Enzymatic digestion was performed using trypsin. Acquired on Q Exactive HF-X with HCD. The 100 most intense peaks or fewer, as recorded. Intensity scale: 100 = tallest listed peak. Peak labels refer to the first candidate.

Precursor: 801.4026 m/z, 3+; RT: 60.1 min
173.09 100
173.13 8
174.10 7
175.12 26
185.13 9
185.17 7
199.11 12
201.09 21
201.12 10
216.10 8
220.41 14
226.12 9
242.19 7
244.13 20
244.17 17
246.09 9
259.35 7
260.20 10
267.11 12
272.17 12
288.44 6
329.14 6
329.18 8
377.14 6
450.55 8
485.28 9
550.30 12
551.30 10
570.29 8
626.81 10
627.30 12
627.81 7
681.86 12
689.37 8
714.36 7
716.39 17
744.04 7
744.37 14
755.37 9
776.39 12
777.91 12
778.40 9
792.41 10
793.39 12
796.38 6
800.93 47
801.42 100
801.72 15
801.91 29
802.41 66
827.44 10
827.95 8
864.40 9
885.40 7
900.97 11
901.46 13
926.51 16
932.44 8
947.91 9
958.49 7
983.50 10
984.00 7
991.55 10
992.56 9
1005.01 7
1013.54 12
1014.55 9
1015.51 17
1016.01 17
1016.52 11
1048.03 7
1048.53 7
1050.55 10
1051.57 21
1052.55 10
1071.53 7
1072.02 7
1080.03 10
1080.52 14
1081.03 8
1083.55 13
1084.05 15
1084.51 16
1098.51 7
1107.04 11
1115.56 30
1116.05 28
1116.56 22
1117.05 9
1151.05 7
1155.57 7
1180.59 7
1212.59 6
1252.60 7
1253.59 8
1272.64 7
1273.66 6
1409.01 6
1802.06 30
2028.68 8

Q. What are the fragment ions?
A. [(260.20, "y2 +IK"), (570.29, "y4 +YM[Oxidation]"), (755.37, "y6 +NA"), (1084.51, "y9 +DVD"), (1212.59, "y10 +K"), (777.91, "y13^2 +TLK"), (827.44, "y14^2 +V"), (900.97, "y15^2 +F"), (958.49, "y16^2 +D"), (1015.51, "y17^2 +N"), (1080.03, "y18^2 +E"), (1115.56, "y19^2 +A"), (744.04, "y19^3"), (1151.05, "y20^2 +A"), (173.09, "b2 +TA"), (244.13, "b3 +A"), (242.19, "y2-H2O"), (1048.03, "y18-CH4SO^2"), (1071.53, "y18-NH3^2"), (1083.55, "y19-CH4SO^2"), (1107.04, "y19-NH3^2"), (226.12, "b3-H2O"), (329.14, "internal VDN"), (377.14, "internal NDF"), (174.10, "b2+i"), (744.37, "y19^3+i"), (1016.01, "y17^2+i"), (1016.52, "y17^2+2i"), (1048.53, "y18-CH4SO^2+i"), (1080.52, "y18^2+i"), (1084.05, "y19-CH4SO^2+i"), (1116.05, "y19^2+i"), (1116.56, "y19^2+2i")]

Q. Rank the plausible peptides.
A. TAAENDFVTLKKDVDNAYM[Oxidation]IK, probability 99%